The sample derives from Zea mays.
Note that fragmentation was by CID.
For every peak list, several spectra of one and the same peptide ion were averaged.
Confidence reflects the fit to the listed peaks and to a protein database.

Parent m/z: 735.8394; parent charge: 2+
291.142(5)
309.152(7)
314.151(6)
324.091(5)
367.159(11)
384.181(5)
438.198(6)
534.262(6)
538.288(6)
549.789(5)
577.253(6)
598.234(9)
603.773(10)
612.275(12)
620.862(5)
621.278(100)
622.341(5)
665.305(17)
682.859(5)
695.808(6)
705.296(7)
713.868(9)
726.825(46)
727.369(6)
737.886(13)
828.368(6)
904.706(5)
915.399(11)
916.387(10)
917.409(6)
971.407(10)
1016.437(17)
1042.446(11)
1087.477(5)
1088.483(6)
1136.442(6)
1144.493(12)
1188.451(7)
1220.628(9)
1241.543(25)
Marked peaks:
m/z 534.262: y(5)
m/z 665.305: y(6) +M
m/z 828.368: y(7) +Y
m/z 915.399: y(8) +S
m/z 1016.437: y(9) +T
m/z 1087.477: y(10) +A
m/z 1144.493: y(11) +G
m/z 1241.543: y(12) +P
m/z 621.278: y(12) 2+
m/z 384.181: b(4)
m/z 612.275: y(12)-H2O 2+
m/z 309.152: b(3)-H2O
m/z 367.159: b(4)-NH3
m/z 438.198: b(5)-NH3
m/z 1136.442: b(11)-H2O
m/z 726.825: prec-H2O 2+
m/z 577.253: int(PGATSY)
m/z 1088.483: y(10) M+1
Top candidate: QTPGATSYMGC[+57.0215]IGK
Confidence: very strong, 99%
Next best: none
Modifications: carbamidomethylation on C11; Formula: C61H99N17O21S2; Theoretical neutral mass: 1469.6643 Da; Matched intensity: 65%; Bond coverage: 8 of 13